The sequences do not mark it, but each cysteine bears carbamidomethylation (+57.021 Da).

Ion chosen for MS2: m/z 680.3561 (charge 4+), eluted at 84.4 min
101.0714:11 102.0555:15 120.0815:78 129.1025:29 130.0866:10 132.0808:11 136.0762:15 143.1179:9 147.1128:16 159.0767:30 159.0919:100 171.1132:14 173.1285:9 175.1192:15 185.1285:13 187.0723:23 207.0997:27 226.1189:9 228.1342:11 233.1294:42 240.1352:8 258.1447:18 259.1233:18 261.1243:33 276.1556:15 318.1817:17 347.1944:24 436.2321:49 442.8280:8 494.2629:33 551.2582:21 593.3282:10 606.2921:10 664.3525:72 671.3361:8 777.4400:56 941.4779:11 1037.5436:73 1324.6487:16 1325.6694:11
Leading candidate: IGGEFGVTHGLANAILMPYIIDFNR (highly likely)
Chemical formula: C125H192N32O34S; Error: -1.7 ppm; Bond coverage: 8 of 24; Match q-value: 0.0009; Residues the ladder does not order: I1-G2, E4-A14, I15-M17, P18-I20, F23-N24
Peak annotations:
* 175.1192 = y1
* 436.2321 = y3
* 551.2582 = y4
* 664.3525 = y5
* 1037.5436 = y8
* 171.1132 = b2
* 228.1342 = b3
* 1324.6487 = b14
* 143.1179 = a2
* 185.1285 = LA internal
* 233.1294 = PY-CO internal
* 240.1352 = GVT-H2O internal
* 258.1447 = GVT internal
* 261.1243 = PY internal
* 102.0555 = imm. E
* 120.0815 = imm. F
* 136.0762 = imm. Y
Likely co-fragmented peptide: DALNKEFEQWIAVFAEK, 3+, precursor 680.02. Ions: y1 147.1128, b2 187.0723, y2 276.1556, y3 347.1944, y4 494.2629, y5 593.3282, b6 671.3361

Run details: Recorded for this sample: material: cell pellet. Cleavage enzyme: trypsin. Acquired on Q Exactive.